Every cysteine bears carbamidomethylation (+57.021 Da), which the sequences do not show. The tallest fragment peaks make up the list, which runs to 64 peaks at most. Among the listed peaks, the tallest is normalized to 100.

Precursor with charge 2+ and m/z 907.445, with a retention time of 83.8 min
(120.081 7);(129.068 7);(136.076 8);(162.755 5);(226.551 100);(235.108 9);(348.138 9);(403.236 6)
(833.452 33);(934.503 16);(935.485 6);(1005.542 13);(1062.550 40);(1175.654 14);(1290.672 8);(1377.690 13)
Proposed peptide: FSMASDLGATPITAEFR
Confidence: very high
Competing matches: none found
Mods: none
Elemental formula: C80H124N20O26S
Calculated mass: 1812.8716 Da
Share of listed intensity explained: 55%
Bond coverage: 8 of 16
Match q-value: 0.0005
Observed mass: 1812.875 Da
Order not shown by the fragments: F1-S2, M3-A4, P11-R17
Annotation: 120.081 immonium F, 235.108 b2+, 348.138 b3-H2O+, 833.452 y7+, 934.503 y8+, 1005.542 y9+, 1062.550 y10+, 1175.654 y11+, 1290.672 y12+, 1377.690 y13+

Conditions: Sample species: Fomitopsis pinicola. The proteins were cleaved with trypsin. MS instrument: Orbitrap Exploris 480.